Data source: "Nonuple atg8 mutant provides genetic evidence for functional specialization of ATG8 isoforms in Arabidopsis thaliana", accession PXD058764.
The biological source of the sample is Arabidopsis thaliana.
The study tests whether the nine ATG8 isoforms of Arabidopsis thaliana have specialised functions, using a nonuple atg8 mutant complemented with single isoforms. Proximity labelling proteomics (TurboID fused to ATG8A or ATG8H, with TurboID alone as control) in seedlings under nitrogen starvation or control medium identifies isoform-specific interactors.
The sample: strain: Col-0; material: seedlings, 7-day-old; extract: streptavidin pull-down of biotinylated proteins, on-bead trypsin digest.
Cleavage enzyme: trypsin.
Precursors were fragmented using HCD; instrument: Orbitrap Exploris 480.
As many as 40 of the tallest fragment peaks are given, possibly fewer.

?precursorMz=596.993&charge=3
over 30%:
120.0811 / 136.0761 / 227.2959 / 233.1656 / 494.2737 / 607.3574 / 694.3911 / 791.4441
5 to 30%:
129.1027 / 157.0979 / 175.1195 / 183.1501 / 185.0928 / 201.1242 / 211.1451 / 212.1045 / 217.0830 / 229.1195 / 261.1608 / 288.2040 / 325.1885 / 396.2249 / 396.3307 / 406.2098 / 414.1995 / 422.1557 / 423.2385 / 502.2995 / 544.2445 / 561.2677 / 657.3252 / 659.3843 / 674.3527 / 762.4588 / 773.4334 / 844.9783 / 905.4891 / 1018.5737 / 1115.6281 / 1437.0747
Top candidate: LFIDNAPLNPSIATFR [almost certain, 99%]
Modifications: none
Formula: C83H129N21O23
Bonds covered: 10 of 15
Measured neutral mass: 1787.957 Da
Order not fixed by the main ion series: L1-F2, I3-A6, T14-F15
Matched peaks: 120.0811 (Imm-F); 157.0979 (PS-28 internal); 175.1195 (y1); 183.1501 (PL-28 internal); 185.0928 (PS internal); 201.1242 (SI internal); 211.1451 (PL internal); 212.1045 (NP internal); 229.1195 (ID internal); 233.1656 (a2); 261.1608 (b2); 325.1885 (PLN internal); 396.2249 (y7^2+); 406.2098 (y3-17); 414.1995 (IDNA internal); 423.2385 (y3); 494.2737 (y4); 607.3574 (y5); 657.3252 (b6-17); 674.3527 (b6); 694.3911 (y6); 773.4334 (y7-18); 791.4441 (y7); 905.4891 (y8); 1018.5737 (y9); 1115.6281 (y10)